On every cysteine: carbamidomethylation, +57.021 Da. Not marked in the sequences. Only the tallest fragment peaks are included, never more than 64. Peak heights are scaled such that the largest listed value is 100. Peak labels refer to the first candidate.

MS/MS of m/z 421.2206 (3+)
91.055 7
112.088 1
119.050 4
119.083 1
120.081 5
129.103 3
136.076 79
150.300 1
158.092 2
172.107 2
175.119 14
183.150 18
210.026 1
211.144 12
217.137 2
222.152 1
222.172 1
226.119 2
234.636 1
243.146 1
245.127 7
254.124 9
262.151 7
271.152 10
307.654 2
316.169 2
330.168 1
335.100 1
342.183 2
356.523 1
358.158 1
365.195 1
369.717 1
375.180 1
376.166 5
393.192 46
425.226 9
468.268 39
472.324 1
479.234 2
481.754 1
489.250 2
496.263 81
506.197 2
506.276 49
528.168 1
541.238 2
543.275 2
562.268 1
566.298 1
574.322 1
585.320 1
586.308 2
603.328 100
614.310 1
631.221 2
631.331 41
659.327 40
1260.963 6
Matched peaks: 175.119 y1 +R; 262.151 y2 +S; 393.192 y3 +M; 506.276 y4 +L; 603.328 y5 +P; 271.152 b2 +NR; 425.226 b4 +PG; 496.263 b5 +A; 659.327 b6 +Y; 330.168 b6²⁺; 158.092 y1-NH3; 245.127 y2-NH3; 375.180 y3-H2O; 376.166 y3-NH3; 489.250 y4-NH3; 585.320 y5-H2O; 586.308 y5-NH3; 254.124 b2-NH3; 479.234 b5-NH3; 468.268 a5; 631.331 parent²⁺; 183.150 internal PL-CO; 211.144 internal PL; 226.119 internal PGA; 342.183 internal PLM; 112.088 imm. R-NH3; 136.076 imm. Y
Best hit: NRPGAYPLMSR (very strong)
Calculated mass: 1260.6397 Da | Matched intensity: 90% | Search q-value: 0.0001 | Protein: Velvet domain-containing protein (BJF96_g8878, A0AA45AHQ6) | Residues: 91-101 | Taxon: Verticillium dahliae | Measured neutral mass: 1260.640 Da | Order not fixed by the main ion series: N1-R2, P3-G4

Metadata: organism=Verticillium dahliae JR2. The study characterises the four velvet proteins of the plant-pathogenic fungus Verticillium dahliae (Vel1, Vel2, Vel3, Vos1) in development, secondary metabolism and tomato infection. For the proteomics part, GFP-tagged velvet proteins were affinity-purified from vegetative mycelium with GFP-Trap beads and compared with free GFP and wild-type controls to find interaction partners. Conditions of this sample: strain: JR2; material: mycelium; medium: potato dextrose medium; time: 72 h growth; extract: GFP-Trap affinity pull-down. Cleaved with trypsin. Data were collected on Q Exactive HF. Fragments with a clear isotope pattern were recalculated as singly charged ions.